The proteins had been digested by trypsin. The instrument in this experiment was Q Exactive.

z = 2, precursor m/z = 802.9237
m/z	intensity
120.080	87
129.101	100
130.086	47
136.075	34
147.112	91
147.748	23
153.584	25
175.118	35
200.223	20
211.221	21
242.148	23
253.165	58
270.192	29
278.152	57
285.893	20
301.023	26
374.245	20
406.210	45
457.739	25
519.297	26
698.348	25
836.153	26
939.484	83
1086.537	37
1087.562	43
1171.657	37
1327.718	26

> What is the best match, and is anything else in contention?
{"LRPESDGALFLGAMK": "high"}

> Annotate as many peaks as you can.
{"y1-H2O": 129.10, "y1": 147.11, "imm(F)": 120.08, "b9": 939.48, "b2-NH3": 253.17, "y2": 278.15, "y1-NH3": 130.09, "y4": 406.21, "b10": 1086.54, "b2": 270.19, "y5": 519.30, "b13": 1327.72, "b6": 698.35, "internal GAL": 242.15, "internal LFL": 374.25}

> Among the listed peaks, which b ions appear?
b2, b6, b9, b10 and b13.